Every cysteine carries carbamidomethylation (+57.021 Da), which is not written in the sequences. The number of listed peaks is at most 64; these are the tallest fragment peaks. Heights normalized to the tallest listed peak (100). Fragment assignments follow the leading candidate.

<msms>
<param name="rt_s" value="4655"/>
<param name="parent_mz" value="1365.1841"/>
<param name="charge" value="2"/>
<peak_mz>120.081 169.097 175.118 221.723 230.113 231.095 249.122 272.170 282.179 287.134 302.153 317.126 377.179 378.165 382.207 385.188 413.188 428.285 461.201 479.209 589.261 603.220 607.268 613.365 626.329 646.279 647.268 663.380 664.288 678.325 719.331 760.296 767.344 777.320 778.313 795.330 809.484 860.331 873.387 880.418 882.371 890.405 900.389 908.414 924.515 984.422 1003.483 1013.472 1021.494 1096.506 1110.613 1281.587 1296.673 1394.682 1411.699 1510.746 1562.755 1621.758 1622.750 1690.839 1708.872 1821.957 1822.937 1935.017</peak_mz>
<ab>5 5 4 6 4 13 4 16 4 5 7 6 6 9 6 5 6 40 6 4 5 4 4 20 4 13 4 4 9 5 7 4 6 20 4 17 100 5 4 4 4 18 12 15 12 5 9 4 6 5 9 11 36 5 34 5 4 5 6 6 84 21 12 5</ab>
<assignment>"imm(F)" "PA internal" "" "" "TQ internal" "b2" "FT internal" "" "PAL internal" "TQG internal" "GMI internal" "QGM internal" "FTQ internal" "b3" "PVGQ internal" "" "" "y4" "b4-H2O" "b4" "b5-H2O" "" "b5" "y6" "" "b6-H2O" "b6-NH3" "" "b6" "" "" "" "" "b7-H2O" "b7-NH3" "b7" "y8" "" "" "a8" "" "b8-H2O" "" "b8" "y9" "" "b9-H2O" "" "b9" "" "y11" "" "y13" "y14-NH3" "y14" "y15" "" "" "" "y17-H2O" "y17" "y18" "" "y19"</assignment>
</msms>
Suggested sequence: TEFTQGMILPTVN[+0.9840]GESVDPVGQPALK (99%)
Calculated monoisotopic mass: 2728.3629 Da
Mass error: -3.4 ppm
Bonds covered: 16 of 25
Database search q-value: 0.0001
Protein match: Activator of 90 kDa heat shock protein ATPase homolog 1 (Ahsa1, Q8BK64)
Protein positions: 157-182
Protein's organism: Mus musculus
Precursor neutral mass: 2728.354 Da

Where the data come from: Species of origin: Mus musculus. Sample conditions: material: male germ cells; fraction: fraction 1. Digested with trypsin. Fragmentation by HCD; spectra measured on Q Exactive HF.